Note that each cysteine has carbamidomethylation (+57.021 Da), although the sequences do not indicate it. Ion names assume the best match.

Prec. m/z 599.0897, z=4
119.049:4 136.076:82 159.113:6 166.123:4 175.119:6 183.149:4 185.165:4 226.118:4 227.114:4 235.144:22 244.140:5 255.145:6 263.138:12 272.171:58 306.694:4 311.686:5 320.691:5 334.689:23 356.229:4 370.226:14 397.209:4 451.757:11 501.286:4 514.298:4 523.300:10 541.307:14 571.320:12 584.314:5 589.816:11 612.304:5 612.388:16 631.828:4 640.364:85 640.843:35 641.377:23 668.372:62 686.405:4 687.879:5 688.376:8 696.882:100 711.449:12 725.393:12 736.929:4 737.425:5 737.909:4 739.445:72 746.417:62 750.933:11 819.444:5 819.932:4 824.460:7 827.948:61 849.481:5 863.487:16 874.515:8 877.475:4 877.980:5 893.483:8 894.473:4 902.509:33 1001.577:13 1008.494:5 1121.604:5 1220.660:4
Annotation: 175.119 -> y1 +R | 272.171 -> y2 +P | 514.298 -> y4 +LE | 571.320 -> y5 +G | 668.372 -> y6 +P | 334.689 -> y6^2 | 893.483 -> y8 +PQ | 589.816 -> y10^2 +RE | 696.882 -> y12^2 +LT | 746.417 -> y13^2 +V | 827.948 -> y14^2 +Y | 877.475 -> y15^2 +V | 244.140 -> b2 +SR | 541.307 -> b5 +PLS | 320.691 -> b6^2 +V | 739.445 -> b7 +V | 370.226 -> b7^2 | 902.509 -> b8 +Y | 451.757 -> b8^2 | 1001.577 -> b9 +V | 686.405 -> b12^2 +LTR | 750.933 -> b13^2 +E | 863.487 -> b15^2 +PQ | 255.145 -> y2-NH3 | 631.828 -> y11-NH3^2 | 687.879 -> y12-H2O^2 | 688.376 -> y12-NH3^2 | 737.909 -> y13-NH3^2 | 227.114 -> b2-NH3 | 523.300 -> b5-H2O | 311.686 -> b6-H2O^2 | 711.449 -> a7 | 874.515 -> a8 | 226.118 -> internal PQ | 235.144 -> internal VY-CO | 263.138 -> internal VY | 397.209 -> internal PGLE | 136.076 -> imm(Y) | 877.980 -> y15^2 M+1
Candidates:
  SRPLSVVYVLTREPQPGLEPR (confidence 99%)
Formula: C107H177N31O31 | Calculated monoisotopic mass: 2392.3227 Da | Mass error: +2.9 ppm | Explained intensity: 75% | Cleavages seen: 14 of 20 | Species: Homo sapiens

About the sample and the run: Material from Homo sapiens was analysed. Sample conditions: tag: TAP. The proteins underwent trypsin digestion. Fragment ions were generated by HCD.